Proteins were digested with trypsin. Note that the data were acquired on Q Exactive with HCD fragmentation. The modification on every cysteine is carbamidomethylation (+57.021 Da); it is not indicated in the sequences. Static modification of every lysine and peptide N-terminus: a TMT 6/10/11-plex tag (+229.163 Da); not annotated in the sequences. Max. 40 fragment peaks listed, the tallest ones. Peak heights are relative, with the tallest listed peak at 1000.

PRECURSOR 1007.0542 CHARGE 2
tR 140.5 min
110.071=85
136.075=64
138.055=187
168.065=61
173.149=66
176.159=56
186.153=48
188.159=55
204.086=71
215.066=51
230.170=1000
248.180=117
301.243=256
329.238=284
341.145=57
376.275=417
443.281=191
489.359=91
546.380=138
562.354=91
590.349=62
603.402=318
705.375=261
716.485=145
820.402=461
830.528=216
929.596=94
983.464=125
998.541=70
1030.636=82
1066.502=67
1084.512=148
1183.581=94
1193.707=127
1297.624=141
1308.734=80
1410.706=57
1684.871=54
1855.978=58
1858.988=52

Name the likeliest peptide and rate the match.
VNFDDYTVNLGGLK
Probability correct: 99%

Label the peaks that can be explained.
tag ion 230.17
b5 820.40
y1 376.28
y4 603.40
b1 329.24
b4 705.38
a1 301.24
y6 830.53
b2 443.28
b7 1084.51
y5 716.49
b9 1297.62
y3 546.38
y9 1193.71
b6 983.46
y7 929.60
b8 1183.58
y2 489.36
a3 562.35
y8 1030.64
y10 1308.73
p-NH3^2 998.54
b7-H2O 1066.50
immonium Y 136.08
b3 590.35
b10 1410.71
y13 1684.87

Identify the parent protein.
Glutamine--fructose-6-phosphate aminotransferase [isomerizing] 1 (Gfpt1, P47856), residues 360 to 373.